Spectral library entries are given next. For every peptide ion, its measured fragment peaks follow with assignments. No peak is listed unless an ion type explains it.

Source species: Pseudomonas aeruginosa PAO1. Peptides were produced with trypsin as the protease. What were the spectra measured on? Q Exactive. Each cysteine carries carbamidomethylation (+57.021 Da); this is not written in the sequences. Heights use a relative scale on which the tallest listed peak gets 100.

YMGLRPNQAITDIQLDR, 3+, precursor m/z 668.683
158.092	8	y1-NH3
175.119	72	y1
201.123	10	internal DI-CO
229.117	10	internal DI
267.116	84	a2
295.111	9	b2
403.229	9	y3
516.258	10	b9++
531.289	32	y4
644.372	62	y5
759.400	28	y6
855.475	86	y15++
860.449	100	y7
920.991	44	y16++
960.480	10	b8
973.533	37	y8
1003.520	23	a9
1031.510	33	b9
Estimated confidence: 99%

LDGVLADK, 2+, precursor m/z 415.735
157.097	10	internal GV
157.133	32	internal LA-CO
173.055	6	internal DG
185.128	16	internal LA
201.123	75	a2
229.118	48	b2
244.129	30	y2-H2O
245.114	4	y2-NH3
258.144	5	a3
262.139	84	y2
270.181	37	internal GVL
272.124	59	internal DGV
286.139	27	b3
300.155	24	internal LAD
315.165	6	y3-H2O
333.176	95	y3
357.214	13	a4
367.196	5	b4-H2O
385.207	21	b4
428.247	10	y4-H2O
446.260	80	y4
545.323	11	y5
602.350	98	y6
699.370	20	y7-H2O
717.375	100	y7
Estimated confidence: 99%

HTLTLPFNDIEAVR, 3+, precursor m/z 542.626
158.092	15	y1-NH3
175.119	57	y1
201.086	17	internal EA
201.123	14	internal DI-CO
217.133	37	internal PF-CO
229.117	6	internal DI
230.077	7	internal ND
239.113	45	b2
243.134	5	internal IE
245.128	14	internal PF
257.160	7	y2-NH3
274.187	9	y2
328.198	16	y3-NH3
332.194	6	b6++
334.187	5	b3-H2O
345.223	69	y3
352.197	7	b3
359.169	16	internal PFN
435.233	58	b4-H2O
453.244	28	b4
456.258	7	y4-H2O
474.198	25	internal PFND
474.266	100	y4
538.334	16	a5
548.318	69	b5-H2O
566.329	73	b5
587.349	65	y5
684.364	44	y6-H2O
702.377	46	y6
799.392	14	y7-NH3
816.418	67	y7
946.466	14	y8-NH3
963.492	20	y8
1039.525	11	b9
1043.510	6	y9-NH3
1060.545	7	y9
Estimated confidence: 99%